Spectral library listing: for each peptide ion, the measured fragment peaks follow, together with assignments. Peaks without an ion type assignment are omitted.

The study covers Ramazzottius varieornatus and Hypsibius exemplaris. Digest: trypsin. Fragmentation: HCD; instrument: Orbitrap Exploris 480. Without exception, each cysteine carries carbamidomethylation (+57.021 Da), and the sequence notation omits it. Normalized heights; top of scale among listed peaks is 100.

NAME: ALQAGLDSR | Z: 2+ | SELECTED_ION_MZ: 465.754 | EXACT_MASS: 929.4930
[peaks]
1) 101.071|56 <Q immonium>
2) 157.134|93 <a2>
3) 262.152|92 <y2>
4) 364.689|41 <y7-H2O 2+>
5) 377.180|42 <y3>
6) 547.288|89 <y5>
7) 618.324|100 <y6>
8) 746.384|78 <y7>
Conf.: 99%

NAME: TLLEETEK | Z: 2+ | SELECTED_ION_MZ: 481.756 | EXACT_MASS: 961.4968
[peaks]
1) 129.103|4 <y1-H2O>
2) 147.112|6 <y1>
3) 187.144|100 <a2>
4) 215.140|24 <b2>
5) 243.135|3 <LE internal>
6) 258.147|4 <y2-H2O>
7) 276.158|4 <y2>
8) 377.204|6 <y3>
9) 506.246|6 <y4>
10) 635.284|24 <y5>
11) 748.372|66 <y6>
12) 861.461|6 <y7>
Conf.: 99%

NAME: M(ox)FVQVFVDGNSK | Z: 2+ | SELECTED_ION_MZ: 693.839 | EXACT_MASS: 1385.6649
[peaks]
1) 228.137|17 <VQ internal>
2) 267.117|100 <a2>
3) 295.113|73 <b2>
4) 330.183|25 <b3-CH4SO>
5) 394.180|99 <b3>
6) 405.206|27 <y4>
7) 520.238|32 <y5>
8) 522.238|22 <b4>
9) 619.302|23 <y6>
10) 766.373|70 <y7>
11) 865.442|59 <y8>
12) 976.477|36 <y9-NH3>
13) 1092.570|46 <y10>
Conf.: 99%

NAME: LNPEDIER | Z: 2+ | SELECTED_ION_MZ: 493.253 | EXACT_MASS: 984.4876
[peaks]
1) 175.119|11 <y1>
2) 199.108|9 <PE-CO internal>
3) 200.140|6 <a2>
4) 211.108|16 <b2-NH3>
5) 227.104|4 <PE internal>
6) 228.134|15 <b2>
7) 304.163|3 <y2>
8) 379.688|65 <y6 2+>
9) 417.246|12 <y3>
10) 532.273|19 <y4>
11) 661.317|19 <y5>
12) 758.369|100 <y6>
13) 872.416|3 <y7>
Conf.: 99%